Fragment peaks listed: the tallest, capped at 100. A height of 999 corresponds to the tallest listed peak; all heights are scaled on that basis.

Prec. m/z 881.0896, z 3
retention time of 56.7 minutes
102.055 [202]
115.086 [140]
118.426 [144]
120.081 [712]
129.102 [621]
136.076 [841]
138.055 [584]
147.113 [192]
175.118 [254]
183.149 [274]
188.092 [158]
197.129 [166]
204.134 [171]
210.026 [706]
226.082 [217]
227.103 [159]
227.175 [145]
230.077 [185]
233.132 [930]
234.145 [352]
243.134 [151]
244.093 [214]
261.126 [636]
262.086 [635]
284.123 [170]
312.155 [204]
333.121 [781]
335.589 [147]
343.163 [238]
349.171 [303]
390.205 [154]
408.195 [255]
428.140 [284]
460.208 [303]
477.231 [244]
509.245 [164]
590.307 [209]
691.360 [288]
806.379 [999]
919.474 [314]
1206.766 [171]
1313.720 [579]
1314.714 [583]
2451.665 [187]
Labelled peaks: 147.113 y(1) +K; 234.145 y(2) +S; 349.171 y(3) +D; 477.231 y(4) +Q; 590.307 y(5) +L; 691.360 y(6) +T; 806.379 y(7) +D; 919.474 y(8) +I; 261.126 b(2) +M[Oxidation]L; 408.195 b(3) +F; 509.245 b(4) +T; 129.102 y(1)-H2O; 460.208 y(4)-NH3; 197.129 b(2)-CH4SO; 233.132 a(2); 343.163 int. LDN; 102.055 Imm-E; 120.081 Imm-F
Match: M[Oxidation]LFTSEGNILDNEELIDTLQDSK
Confidence in the match: very strong, 99%
Calculated mass: 2640.2476 Da
Precursor mass error: -0.3 ppm
Bond coverage: 11 of 22
Order not shown by the fragments: M1-L2, S5-L15

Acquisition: Taxonomy: Homo sapiens. Recorded for this sample: material: ejaculated spermatozoa. The enzyme used for digestion was trypsin. The spectra were recorded with HCD fragmentation.